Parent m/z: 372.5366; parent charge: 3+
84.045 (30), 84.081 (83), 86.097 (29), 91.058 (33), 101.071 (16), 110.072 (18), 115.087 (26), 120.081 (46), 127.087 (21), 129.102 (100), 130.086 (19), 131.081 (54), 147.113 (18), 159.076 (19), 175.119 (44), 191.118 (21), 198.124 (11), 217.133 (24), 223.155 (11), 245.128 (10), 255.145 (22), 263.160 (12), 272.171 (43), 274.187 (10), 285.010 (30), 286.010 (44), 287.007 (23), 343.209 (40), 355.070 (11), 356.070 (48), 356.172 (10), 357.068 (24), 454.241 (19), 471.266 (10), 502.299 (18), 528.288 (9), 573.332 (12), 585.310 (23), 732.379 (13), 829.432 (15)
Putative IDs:
1. SAKPFGGQAPR | 99%
Modifications: none | Formula: C49H78N16O14 | Monoisotopic mass: 1114.5883 Da | Matched intensity: 46% | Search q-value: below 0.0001 | Observed mass: 1114.588 Da
Assignments:
immonium Q-NH3	84.045
immonium K-NH3	84.081
immonium Q	101.071
immonium F	120.081
a2	131.081
b2	159.076
y1	175.119
y2-NH3	255.145
y2	272.171
y3	343.209
y4-NH3	454.241
y4	471.266
y5	528.288
y6	585.310
y7	732.379
y8	829.432

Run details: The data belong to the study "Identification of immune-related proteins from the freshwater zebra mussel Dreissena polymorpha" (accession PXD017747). Sample source (organism): Dreissena polymorpha. Protein cleavage by trypsin. Instrument: Q Exactive HF.